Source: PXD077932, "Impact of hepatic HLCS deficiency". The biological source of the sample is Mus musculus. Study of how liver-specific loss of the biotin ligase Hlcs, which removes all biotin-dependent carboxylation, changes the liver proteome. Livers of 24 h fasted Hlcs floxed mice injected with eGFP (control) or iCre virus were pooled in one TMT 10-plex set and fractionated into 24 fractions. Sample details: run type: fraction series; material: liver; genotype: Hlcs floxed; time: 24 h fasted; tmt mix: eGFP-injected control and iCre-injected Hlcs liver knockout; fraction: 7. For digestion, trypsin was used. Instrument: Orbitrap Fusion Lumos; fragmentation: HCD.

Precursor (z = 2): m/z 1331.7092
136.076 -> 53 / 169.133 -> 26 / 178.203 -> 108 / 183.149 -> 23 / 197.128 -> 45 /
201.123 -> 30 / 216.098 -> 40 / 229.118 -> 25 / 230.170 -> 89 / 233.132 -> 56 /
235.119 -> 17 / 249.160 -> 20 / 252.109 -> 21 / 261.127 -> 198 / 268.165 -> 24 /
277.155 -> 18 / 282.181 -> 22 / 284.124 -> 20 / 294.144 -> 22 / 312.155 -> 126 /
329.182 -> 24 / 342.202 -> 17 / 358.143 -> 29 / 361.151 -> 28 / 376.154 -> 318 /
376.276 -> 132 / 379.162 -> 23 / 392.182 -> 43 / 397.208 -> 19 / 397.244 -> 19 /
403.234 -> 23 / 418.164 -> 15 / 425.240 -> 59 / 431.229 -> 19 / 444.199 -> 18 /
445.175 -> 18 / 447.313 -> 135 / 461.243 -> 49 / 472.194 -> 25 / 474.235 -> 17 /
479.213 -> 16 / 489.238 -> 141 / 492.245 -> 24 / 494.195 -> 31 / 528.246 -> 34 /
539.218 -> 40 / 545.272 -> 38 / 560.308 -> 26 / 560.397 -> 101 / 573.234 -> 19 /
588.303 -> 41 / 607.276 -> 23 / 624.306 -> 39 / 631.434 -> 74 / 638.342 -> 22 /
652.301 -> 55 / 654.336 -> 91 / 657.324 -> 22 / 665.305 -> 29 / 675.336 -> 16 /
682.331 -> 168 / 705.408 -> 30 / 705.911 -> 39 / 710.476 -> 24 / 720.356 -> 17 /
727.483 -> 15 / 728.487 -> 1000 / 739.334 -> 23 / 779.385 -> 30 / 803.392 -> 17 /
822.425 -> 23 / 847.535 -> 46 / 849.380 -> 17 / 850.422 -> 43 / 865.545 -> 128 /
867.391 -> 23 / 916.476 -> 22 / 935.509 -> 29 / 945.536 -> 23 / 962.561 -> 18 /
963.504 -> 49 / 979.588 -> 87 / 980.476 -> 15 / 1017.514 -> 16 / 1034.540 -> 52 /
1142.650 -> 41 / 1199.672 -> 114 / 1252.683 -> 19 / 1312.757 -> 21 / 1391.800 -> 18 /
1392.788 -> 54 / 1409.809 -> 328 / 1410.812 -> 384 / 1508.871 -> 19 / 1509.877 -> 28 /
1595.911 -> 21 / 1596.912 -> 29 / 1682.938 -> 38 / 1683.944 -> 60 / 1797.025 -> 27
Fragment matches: 136.076 -> immonium Y, 197.128 -> b2-CH4SO, 201.123 -> internal IS, 216.098 -> internal SQ, 229.118 -> internal LD, 230.170 -> cleaved tag, 233.132 -> a2, 235.119 -> internal HP, 249.160 -> internal LY-CO, 252.109 -> internal NH, 261.127 -> b2, 268.165 -> internal PIG, 277.155 -> internal LY, 282.181 -> internal PAL, 312.155 -> b3-CH4SO, 329.182 -> internal SQI, 342.202 -> internal LDL, 358.143 -> b3-H2O, 361.151 -> internal YSQ-H2O, 376.154 -> b3, 376.276 -> y1, 379.162 -> internal YSQ, 392.182 -> internal DLY, 397.244 -> internal SVPI, 425.240 -> b4-CH4SO, 431.229 -> internal PIGY, 447.313 -> y2, 461.243 -> a4, 472.194 -> internal GYNH, 479.213 -> internal DLYS, 489.238 -> b4, 492.245 -> internal LYSQ, 545.272 -> internal PIGYN, 560.397 -> y3, 588.303 -> b5-CH4SO, 624.306 -> a5, 631.434 -> y4, 652.301 -> b5, 675.336 -> b6-CH4SO, 682.331 -> internal PIGYNH, 705.408 -> y11^2+, 705.911 -> y11^2+ isotope, 728.487 -> y5, 739.334 -> b6, 803.392 -> b7-CH4SO, 849.380 -> b7-H2O, 865.545 -> y6, 867.391 -> b7, 916.476 -> b8-CH4SO, 979.588 -> y7, 980.476 -> b8, 1142.650 -> y8, 1199.672 -> y9, 1312.757 -> y10, 1392.788 -> y11-NH3, 1409.809 -> y11, 1410.812 -> y11 isotope, 1508.871 -> y12, 1509.877 -> y12 isotope, 1595.911 -> y13, 1596.912 -> y13 isotope, 1682.938 -> y14, 1683.944 -> y14 isotope
Putative IDs:
1. M[Oxidation]LDLYSQISSVPIGYNHPALAK[TMT6plex] [0.99]
PTMs: oxidation on M1 and a TMT 6/10/11-plex tag on K22
Molecular formula: C118[13C]4H193N28[15N]O35S
Mass error: -0.0 ppm
Backbone bonds with an ion: 20 of 21
Order not shown by the fragments: M1-L2